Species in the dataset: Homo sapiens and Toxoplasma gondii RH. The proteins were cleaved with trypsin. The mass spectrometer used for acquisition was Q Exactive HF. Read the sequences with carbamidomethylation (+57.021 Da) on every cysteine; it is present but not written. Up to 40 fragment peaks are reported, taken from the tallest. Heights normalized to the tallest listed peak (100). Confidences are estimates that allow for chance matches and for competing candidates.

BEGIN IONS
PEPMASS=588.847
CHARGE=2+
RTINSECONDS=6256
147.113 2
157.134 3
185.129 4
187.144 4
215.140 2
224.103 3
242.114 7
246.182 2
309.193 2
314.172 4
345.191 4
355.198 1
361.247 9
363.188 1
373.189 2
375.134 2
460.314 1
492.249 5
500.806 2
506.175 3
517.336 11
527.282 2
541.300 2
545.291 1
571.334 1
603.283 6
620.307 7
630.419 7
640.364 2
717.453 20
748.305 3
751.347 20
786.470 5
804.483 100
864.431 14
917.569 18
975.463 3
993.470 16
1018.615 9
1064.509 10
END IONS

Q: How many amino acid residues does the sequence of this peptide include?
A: Peptide length = 12 residues.

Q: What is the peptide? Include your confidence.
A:
1) GTTISSLGVTLK: 99%

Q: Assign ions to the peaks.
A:
147.113  y1
187.144  internal TI-CO
215.140  internal TI
242.114  b3-H2O
355.198  b4-H2O
361.247  y3
460.314  y4
500.806  y10-H2O²⁺
517.336  y5
630.419  y6
717.453  y7
786.470  y8-H2O
804.483  y8
917.569  y9
1018.615  y10
Probably co-isolated: LAELMQMDVK [z=2] - b2 185.129, y2 246.182, b3 314.172, y4 492.249, y5 620.307, y6 751.347, y7 864.431, y8 993.470, y9 1064.509